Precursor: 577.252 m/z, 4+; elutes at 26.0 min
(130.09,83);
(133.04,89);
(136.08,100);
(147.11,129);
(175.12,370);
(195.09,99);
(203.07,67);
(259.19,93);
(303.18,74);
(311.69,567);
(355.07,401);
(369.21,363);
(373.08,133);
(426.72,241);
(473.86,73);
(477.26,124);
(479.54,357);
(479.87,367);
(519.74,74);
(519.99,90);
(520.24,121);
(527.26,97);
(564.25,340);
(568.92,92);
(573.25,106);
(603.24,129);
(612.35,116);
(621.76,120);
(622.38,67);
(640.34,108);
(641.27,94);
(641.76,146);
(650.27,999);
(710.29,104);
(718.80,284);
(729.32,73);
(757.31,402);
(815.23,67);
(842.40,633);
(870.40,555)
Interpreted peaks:
y1 +R	175.12
y4 +KYR	622.38
y4++	311.69
y5++ +D	369.21
y6++ +D	426.72
y8++ +C(cam)D	564.25
y9++ +D	621.76
y10++ +G	650.27
y11++ +H	718.80
y11+++	479.54
y17++++	519.74
b5	603.24
b7 +PG	757.31
b8 +L	870.40
y3-NH3	477.26
y4-NH3++	303.18
y10-H2O++	641.27
y10-NH3++	641.76
y11-NH3++	710.29
a2	203.07
a7	729.32
a8	842.40
internal HG	195.09
Imm-C(cam)	133.04
Imm-Y	136.08
y11+++ M+1	479.87
y17++++ M+1	519.99
y17++++ M+2	520.24
Putative IDs:
- DDDRTPGLHGDC(cam)DDDKYRR | high, 99%
PTMs: carbamidomethylation on C12; Formula: C91H140N32O37S; Calculated mass: 2304.9778 Da; Intensity explained: 82%; Bond coverage: 11 of 18; Species: Homo sapiens; Measured neutral mass: 2304.979 Da

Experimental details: The sample originates from Homo sapiens. Conditions of this sample: clinical group: histologically normal; time: fetal; material: ovary; extract: SDS-PAGE gel protein fractionation; method: gel fractionation, LTQ Orbitrap Velos; fraction: 17. Protein digestion was performed with trypsin. Note that fragmentation was by HCD.